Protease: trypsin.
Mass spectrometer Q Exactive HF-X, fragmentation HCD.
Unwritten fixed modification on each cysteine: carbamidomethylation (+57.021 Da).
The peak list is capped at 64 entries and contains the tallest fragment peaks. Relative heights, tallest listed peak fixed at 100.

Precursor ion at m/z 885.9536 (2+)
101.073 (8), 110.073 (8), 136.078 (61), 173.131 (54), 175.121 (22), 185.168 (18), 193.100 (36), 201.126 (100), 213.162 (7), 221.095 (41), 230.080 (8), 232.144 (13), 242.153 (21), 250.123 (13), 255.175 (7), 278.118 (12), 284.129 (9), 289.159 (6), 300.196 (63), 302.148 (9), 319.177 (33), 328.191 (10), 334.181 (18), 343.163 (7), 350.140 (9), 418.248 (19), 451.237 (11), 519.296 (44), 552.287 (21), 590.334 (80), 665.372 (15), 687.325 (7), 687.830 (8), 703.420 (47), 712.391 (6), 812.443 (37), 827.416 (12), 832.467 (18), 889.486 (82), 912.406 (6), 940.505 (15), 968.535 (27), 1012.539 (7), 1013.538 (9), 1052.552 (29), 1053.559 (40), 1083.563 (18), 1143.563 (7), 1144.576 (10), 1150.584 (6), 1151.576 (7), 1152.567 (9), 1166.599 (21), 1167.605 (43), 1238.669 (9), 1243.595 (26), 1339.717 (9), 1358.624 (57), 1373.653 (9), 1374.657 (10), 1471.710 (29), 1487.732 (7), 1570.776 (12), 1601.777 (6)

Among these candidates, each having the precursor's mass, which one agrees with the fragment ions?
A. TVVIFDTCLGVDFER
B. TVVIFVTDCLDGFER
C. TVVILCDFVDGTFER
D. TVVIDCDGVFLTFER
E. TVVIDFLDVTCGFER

Option D, TVVIDCDGVFLTFER. Count the b and y ions that match: 7 for A, 7 for B, 8 for C, 13 for D and 8 for E.

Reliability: near certain
Peak annotations: 175.121 [y(1)]; 451.237 [y(3)]; 552.287 [y(4)]; 665.372 [y(5)]; 812.443 [y(6)]; 968.535 [y(8)]; 1083.563 [y(9)]; 1243.595 [y(10)]; 1358.624 [y(11)]; 1471.710 [y(12)]; 1570.776 [y(13)]; 201.126 [b(2)]; 300.196 [b(3)]; 173.131 [a(2)]; 328.191 [VID internal]
Likely interfering peptide: GYIQTLQHAMNDLNYGEIATVSGR, charge 3, m/z 884.45; its peaks: 221.095 [b(2)]; 232.144 [y(2)]; 319.177 [y(3)]; 334.181 [b(3)]; 418.248 [y(4)]; 519.296 [y(5)]; 590.334 [y(6)]; 703.420 [y(7)]; 832.467 [y(8)]; 889.486 [y(9)]; 1012.539 [b(9)]; 1052.552 [y(10)]; 1166.599 [y(11)]